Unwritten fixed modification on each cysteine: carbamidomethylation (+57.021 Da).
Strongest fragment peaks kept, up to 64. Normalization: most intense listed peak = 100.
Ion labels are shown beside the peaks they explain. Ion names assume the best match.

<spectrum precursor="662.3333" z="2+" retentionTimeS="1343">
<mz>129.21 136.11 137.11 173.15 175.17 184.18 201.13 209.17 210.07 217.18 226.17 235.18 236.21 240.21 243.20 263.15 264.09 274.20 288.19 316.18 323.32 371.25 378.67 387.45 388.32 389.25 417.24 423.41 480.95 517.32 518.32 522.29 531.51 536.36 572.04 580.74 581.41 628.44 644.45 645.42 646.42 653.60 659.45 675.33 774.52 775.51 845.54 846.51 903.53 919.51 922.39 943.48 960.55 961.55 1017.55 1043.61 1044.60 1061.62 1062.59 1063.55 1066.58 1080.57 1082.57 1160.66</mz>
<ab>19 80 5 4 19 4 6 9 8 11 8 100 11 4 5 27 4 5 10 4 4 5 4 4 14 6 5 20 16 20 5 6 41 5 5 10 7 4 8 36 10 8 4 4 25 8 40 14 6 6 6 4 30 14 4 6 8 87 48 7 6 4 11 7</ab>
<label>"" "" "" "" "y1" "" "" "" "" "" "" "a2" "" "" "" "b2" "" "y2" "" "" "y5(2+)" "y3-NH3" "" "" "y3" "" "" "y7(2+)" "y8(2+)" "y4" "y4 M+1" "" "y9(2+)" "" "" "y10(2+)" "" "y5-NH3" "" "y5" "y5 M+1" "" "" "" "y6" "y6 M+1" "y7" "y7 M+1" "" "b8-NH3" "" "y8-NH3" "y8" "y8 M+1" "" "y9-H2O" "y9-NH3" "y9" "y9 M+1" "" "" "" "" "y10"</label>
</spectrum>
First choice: YVTDAEKENVR
Conf.: confident
Monoisotopic mass: 1322.6466 Da
Matched intensity: 68%
Protein match: Heat shock 70 kDa protein, mitochondrial, putative (Tb06.4F7.750, Q585X3)
Organism: Trypanosoma brucei
Neutral mass: 1322.652 Da
Order taken from the database: none

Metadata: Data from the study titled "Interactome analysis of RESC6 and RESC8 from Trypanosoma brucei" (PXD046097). The specimen is from Trypanosoma brucei. Sample conditions: strain: procyclic form 29-13; material: mitochondrial extract; extract: streptavidin pulldown of biotinylated proteins; genotype: RESC8-TurboID, RESC14 RNAi. Digestion was done with trypsin. Fragmentation was carried out by HCD, with Orbitrap Fusion Lumos as the instrument. MS2 resolution: low (0.5 m/z tolerance).